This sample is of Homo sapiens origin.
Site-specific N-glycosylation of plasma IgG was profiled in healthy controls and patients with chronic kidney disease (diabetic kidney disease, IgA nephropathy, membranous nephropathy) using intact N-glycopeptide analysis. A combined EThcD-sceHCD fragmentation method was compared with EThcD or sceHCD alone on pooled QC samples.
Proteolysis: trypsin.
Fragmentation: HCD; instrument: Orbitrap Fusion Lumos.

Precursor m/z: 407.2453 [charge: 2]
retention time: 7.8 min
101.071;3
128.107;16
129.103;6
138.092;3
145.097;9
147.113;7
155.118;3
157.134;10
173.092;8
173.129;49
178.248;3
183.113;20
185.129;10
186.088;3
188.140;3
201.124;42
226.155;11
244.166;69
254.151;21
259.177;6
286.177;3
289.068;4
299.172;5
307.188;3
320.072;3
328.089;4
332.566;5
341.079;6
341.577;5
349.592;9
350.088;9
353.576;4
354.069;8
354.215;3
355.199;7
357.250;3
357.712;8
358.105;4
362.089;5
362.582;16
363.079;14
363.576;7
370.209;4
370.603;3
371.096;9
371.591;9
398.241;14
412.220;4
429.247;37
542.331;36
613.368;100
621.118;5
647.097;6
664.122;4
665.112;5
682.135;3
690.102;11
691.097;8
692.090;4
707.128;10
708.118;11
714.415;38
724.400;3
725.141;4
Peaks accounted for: none
Top candidate: none found
Neutral mass: 812.476 Da